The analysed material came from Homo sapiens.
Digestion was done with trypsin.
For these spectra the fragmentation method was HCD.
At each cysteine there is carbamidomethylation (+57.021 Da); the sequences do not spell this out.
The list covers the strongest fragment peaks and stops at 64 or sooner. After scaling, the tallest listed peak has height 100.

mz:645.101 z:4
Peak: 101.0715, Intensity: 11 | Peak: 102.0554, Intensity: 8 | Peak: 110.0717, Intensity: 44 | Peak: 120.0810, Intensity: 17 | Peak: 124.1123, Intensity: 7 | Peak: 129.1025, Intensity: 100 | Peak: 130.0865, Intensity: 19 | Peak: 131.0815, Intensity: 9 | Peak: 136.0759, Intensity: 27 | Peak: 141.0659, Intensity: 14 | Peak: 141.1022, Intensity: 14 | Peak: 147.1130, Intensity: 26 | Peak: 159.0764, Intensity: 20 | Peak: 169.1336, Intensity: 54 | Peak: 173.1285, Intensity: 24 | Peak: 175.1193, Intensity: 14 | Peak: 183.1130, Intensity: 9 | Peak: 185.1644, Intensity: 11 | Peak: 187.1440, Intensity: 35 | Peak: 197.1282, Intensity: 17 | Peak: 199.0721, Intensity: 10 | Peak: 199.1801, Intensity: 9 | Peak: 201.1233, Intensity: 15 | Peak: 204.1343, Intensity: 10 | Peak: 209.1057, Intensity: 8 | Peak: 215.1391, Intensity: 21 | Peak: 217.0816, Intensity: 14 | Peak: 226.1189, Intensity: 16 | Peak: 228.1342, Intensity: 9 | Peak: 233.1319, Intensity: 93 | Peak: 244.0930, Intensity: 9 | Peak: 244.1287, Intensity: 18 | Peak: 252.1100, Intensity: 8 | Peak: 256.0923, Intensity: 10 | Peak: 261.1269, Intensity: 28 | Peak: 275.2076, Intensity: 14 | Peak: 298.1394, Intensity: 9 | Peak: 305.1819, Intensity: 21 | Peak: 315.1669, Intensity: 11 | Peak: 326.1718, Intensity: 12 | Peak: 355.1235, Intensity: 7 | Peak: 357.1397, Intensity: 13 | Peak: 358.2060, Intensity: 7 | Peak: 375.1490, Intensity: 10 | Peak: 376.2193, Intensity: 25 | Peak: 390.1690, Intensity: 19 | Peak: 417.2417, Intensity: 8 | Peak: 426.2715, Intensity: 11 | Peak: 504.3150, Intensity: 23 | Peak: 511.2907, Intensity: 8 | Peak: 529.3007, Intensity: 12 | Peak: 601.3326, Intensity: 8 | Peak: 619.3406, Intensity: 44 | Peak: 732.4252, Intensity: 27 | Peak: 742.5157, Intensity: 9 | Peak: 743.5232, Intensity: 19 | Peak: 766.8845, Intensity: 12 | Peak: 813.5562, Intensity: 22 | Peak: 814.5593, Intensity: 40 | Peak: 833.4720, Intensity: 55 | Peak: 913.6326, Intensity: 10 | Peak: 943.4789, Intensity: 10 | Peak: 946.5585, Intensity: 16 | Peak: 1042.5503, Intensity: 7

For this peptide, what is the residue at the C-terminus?
It is lysine (K).

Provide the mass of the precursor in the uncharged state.
2576.375 Da, calculated as (m/z − 1.00728) × 4.

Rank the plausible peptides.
{"M[Oxidation]IESLTKDKVQAGDVITIDKATGK": 0.99}

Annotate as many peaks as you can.
  101.0715 imm Q
  102.0554 imm E
  129.1025 y1-H2O
  130.0865 y1-NH3
  147.1130 y1
  197.1282 b2-CH4SO
  204.1343 y2
  233.1319 a2
  244.0930 int(AGD)
  261.1269 b2
  305.1819 y3
  315.1669 int(DKA)
  326.1718 b3-CH4SO
  358.2060 y4-H2O
  376.2193 y4
  390.1690 b3
  417.2417 y8^2
  504.3150 y5
  601.3326 y6-H2O
  619.3406 y6
  732.4252 y7
  766.8845 b14^2
  833.4720 y8
  946.5585 y9

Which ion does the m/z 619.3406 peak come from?
For m/z 619.3406, the assignment is y6: the last 6 residues (DKATGK), charge 1+.

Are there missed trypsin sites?
3 found, after K7, K9 and K20.

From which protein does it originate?
RuvB-like 2 (RUVBL2, Q9Y230), residues 178 to 201.

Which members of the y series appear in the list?
y1, y2, y3, y4, y5, y6, y7, y8 and y9.